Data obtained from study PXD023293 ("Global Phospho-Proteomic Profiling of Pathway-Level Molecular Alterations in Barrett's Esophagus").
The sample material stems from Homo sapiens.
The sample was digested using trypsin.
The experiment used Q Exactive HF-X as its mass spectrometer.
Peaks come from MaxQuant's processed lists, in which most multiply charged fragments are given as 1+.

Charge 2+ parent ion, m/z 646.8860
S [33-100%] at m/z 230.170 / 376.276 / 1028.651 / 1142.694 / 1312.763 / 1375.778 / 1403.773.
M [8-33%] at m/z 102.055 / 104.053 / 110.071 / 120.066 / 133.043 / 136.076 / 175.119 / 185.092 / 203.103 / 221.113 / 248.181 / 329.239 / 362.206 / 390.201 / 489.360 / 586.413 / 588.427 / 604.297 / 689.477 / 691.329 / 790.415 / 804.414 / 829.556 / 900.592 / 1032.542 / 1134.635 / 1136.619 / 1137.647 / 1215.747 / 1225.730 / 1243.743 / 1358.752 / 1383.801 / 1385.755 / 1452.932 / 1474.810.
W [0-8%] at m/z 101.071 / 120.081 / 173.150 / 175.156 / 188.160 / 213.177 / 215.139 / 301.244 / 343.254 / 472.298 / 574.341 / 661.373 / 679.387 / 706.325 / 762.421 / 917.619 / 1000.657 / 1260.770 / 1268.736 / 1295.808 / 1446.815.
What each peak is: y1 +K[+229.1629] (376.276), y2 +L (489.360), y4 +SL (689.477), b1 +[+229.1629]-C[+57.0215] (390.201), b3 +VD (604.297), b4 +S (691.329), b5 +L (804.414), a1 (362.206), immonium C(cam) (133.043), intact tag (230.170)
First choice: [+229.1629]-C[+57.0215]VDSLLK[+229.1629] - fairly high, 90%
Modifications: a TMT 6/10/11-plex tag on the N-terminus, carbamidomethylation on C1 and a TMT 6/10/11-plex tag on K7; Error: -0.1 ppm; Intensity explained: 23%; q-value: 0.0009; Taxon: Homo sapiens; Precursor neutral mass: 1291.757 Da; Order not shown by the fragments: V2-D3